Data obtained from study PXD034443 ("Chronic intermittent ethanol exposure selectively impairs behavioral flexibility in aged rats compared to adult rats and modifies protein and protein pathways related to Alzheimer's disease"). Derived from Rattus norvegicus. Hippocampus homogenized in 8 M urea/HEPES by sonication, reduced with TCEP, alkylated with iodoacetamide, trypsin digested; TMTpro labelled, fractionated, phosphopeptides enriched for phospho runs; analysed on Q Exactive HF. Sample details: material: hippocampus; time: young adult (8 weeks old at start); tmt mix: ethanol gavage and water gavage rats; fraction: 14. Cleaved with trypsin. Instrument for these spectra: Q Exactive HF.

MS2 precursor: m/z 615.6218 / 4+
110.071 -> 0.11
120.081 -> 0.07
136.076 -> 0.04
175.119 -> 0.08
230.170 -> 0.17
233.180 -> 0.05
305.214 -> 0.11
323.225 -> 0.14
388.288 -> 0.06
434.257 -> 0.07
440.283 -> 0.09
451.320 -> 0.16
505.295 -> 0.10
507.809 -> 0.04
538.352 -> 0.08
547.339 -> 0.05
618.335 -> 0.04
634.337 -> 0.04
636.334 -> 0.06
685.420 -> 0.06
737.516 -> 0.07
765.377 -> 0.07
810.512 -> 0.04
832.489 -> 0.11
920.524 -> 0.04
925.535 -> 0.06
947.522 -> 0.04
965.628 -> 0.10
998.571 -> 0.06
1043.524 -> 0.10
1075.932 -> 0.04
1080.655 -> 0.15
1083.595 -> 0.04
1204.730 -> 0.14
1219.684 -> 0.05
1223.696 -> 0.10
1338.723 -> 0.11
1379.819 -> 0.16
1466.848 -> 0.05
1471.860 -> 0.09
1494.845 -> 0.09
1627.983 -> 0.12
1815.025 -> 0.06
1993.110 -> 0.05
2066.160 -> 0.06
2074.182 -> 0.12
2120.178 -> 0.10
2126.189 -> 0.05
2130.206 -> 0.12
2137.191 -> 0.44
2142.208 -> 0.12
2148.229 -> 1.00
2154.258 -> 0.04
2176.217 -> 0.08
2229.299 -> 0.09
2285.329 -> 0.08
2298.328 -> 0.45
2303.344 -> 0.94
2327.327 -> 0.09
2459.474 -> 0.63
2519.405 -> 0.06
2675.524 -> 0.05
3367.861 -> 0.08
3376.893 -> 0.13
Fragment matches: y(1) +K[TMTpro] = 451.320 | y(2) +S = 538.352 | y(3) +F = 685.420 | y(4) +F = 832.489 | y(5) +D = 947.522 | y(6) +K[TMTpro] = 1379.819 | y(7) +D = 1494.845 | b(1) +[TMTpro]-K[TMTpro] = 737.516 | b(3) +LD = 965.628 | b(4) +D = 1080.655 | b(6) +K[TMTpro]D = 1627.983 | parent = 2459.474 | immonium F = 120.081 | whole tag = 305.214
Matches: {"[TMTpro]-K[TMTpro]LDDK[TMTpro]DFFSK[TMTpro]": "90%"}
Modifications: a TMTpro tag on the N-terminus, a TMTpro tag on K1, a TMTpro tag on K5 and a TMTpro tag on K10
Precursor mass error: +0.1 ppm
Share of listed intensity explained: 23%
Bond coverage: 8 of 9
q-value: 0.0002
Residues whose order the peaks leave open: L2-D3